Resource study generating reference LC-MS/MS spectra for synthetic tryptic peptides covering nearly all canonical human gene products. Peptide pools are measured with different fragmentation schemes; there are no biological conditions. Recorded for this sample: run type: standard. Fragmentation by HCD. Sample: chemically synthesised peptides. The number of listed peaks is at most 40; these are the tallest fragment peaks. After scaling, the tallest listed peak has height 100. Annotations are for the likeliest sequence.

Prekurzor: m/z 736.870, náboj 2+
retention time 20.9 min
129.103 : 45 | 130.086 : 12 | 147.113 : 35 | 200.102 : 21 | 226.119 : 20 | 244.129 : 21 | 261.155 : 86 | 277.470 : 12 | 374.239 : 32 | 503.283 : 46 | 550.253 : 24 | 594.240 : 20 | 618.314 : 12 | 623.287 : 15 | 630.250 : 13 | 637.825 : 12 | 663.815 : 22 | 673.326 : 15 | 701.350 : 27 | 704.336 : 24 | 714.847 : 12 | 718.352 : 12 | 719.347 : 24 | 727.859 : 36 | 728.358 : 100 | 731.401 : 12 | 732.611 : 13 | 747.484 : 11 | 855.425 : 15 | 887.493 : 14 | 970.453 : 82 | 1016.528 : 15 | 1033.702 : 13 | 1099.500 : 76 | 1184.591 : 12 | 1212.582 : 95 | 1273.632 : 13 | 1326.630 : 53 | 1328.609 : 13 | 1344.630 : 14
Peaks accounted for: 728.358: precursor-17^2+, 1212.582: b(10), 261.155: y(2), 970.453: b(8), 1099.500: b(9), 1326.630: b(11), 503.283: y(4), 129.103: y(1)-18, 727.859: precursor-18^2+, 147.113: y(1), 374.239: y(3), 701.350: y(11)^2+, 550.253: b(9)^2+, 663.815: b(11)^2+, 244.129: y(2)-17, 200.102: b(2), 855.425: b(7), 1016.528: y(8), 887.493: y(7), 1273.632: y(10), 1184.591: a(10), 618.314: y(5), 130.086: y(1)-17, 731.401: y(6)
Interpretation: AQQEERLDEINK
Confidence: 99%
Mods: none; Chemical formula: C60H101N19O24; Monoisotopic mass: 1471.7267 Da; Share of listed intensity explained: 79%; Neutral mass: 1471.725 Da; Order not shown by the fragments: Q3-E4